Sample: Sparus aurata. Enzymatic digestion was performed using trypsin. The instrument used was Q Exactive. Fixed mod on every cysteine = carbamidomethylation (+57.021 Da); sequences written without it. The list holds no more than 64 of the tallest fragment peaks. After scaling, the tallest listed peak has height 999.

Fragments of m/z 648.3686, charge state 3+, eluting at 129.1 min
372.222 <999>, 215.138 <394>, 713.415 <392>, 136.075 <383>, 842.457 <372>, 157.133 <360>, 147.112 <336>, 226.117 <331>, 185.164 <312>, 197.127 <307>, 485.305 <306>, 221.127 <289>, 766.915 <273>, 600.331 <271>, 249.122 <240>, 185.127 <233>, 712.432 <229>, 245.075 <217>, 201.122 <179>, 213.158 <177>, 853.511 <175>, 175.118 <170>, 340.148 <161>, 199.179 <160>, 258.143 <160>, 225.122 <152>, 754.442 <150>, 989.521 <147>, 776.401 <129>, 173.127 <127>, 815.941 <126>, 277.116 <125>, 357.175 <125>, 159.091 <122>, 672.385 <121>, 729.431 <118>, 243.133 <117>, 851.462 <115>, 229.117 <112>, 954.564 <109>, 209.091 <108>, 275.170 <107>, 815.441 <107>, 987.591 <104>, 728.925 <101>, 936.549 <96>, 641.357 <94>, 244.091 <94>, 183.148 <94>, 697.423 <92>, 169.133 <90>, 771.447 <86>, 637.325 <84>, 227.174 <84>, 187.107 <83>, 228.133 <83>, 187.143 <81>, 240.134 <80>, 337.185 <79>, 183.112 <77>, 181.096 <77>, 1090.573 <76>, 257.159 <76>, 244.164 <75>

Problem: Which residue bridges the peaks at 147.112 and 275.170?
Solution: That is a gap of 128.058, so it matches glutamine (Q) (residue mass 128.059).

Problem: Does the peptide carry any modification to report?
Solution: No modifications to list.

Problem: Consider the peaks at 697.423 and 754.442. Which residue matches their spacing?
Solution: They sit 57.019 apart, and that matches glycine (G) (residue mass 57.021).

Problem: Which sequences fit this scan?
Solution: VLNKLEGVTFEIDLPQK - confident

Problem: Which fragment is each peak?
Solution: 147.112 -> y1 | 275.170 -> y2 | 372.222 -> y3 | 485.305 -> y4 | 600.331 -> y5 | 713.415 -> y6 | 842.457 -> y7 | 989.521 -> y8 | 1090.573 -> y9 | 213.158 -> b2 | 697.423 -> b6 | 754.442 -> b7 | 853.511 -> b8 | 954.564 -> b9 | 672.385 -> b12++ | 257.159 -> y2-H2O | 258.143 -> y2-NH3 | 936.549 -> b9-H2O | 185.164 -> a2

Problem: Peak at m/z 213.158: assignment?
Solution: Peak m/z 213.158 -> b2: the first 2 residues (VL), charge 1+.

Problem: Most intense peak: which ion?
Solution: The peak at m/z 372.222 is y3: the last 3 residues (PQK), charge 1+.

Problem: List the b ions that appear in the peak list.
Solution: b2, b6, b7, b8, b9 and b12.

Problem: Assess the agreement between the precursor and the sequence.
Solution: We calculate m/z 648.3665, so the error is +3.3 ppm.